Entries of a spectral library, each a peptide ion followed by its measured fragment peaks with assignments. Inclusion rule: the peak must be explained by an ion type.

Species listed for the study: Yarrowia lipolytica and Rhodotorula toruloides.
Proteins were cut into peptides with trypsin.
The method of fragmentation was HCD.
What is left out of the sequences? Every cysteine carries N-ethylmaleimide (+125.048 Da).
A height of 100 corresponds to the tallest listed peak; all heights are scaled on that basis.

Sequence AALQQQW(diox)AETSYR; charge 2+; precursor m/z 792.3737
• m/z=136.075 i=26.0 label=imm Y
• m/z=143.080 i=12.7 label=b2
• m/z=175.119 i=21.8 label=y1
• m/z=384.221 i=18.8 label=b4
• m/z=425.210 i=21.4 label=y3
• m/z=526.260 i=46.3 label=y4
• m/z=655.302 i=19.6 label=y5
• m/z=655.788 i=31.3 label=y10-H2O^2
• m/z=726.343 i=34.0 label=y6
• m/z=927.375 i=18.2 label=y7-NH3
• m/z=944.413 i=43.4 label=y7
• m/z=1072.468 i=64.9 label=y8
• m/z=1200.530 i=100.0 label=y9
• m/z=1311.567 i=22.0 label=y10-NH3
• m/z=1328.575 i=30.8 label=y10
Confidence: 0.90